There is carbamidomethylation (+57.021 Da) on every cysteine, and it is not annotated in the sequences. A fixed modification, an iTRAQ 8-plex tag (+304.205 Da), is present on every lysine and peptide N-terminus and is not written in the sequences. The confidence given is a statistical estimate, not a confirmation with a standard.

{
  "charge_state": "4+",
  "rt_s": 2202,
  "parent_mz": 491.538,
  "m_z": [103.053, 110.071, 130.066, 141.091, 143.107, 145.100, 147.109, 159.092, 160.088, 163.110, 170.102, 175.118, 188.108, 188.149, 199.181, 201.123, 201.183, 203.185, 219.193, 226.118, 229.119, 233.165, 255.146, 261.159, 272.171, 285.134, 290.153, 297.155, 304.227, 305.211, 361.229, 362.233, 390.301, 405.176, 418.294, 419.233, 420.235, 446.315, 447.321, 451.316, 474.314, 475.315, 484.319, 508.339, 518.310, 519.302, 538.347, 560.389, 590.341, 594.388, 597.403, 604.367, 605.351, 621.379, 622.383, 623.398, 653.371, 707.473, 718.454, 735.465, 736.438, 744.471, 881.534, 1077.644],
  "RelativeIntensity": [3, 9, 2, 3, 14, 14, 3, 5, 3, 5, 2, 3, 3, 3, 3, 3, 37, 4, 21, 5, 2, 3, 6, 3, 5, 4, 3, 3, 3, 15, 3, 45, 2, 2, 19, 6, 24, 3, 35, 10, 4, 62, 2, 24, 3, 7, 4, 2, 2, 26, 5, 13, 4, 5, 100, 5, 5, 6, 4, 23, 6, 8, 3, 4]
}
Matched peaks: imm H 110.071; y1 175.118; y2-NH3 255.146; y2 272.171; tag ion 305.211; b1 420.235; y4 484.319; b2 519.302; b3 590.341; y5 597.403; y6 744.471; y7 881.534; y9 1077.644
Top candidate: DVAPQAPVHFLVIPR
ID confidence: 90%
Not ruled out: none found
Modifications: only the fixed ones; Molecular formula: C85[13C]7H147N24[15N]O22; Theoretical neutral mass: 1962.1358 Da; Share of listed intensity explained: 14%; Bonds covered: 10 of 14; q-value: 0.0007; Protein: Adenosine 5'-monophosphoramidase HINT2 (Hint2, Q9D0S9); Position in protein: 80-94; Taxon: Mus musculus; Precursor neutral mass: 1962.123 Da; Order not fixed by the main ion series: P4-A6, P7-V8, V12-I13

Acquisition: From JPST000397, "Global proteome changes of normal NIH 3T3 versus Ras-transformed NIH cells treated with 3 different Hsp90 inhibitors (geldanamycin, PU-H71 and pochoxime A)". Material from Mus musculus was analysed. Recorded for this sample: material: cultured fibroblast cells; time: 24 h treatment; medium: DMEM with 10% fetal bovine serum; mixed in run: normal NIH-3T3 and Ras-transformed NIH-3T3 cells treated with vehicle (DMSO), geldanamycin, PU-H71 or pochoxime A. Cleavage enzyme: trypsin. Mass spectrometer used: TripleTOF 5600.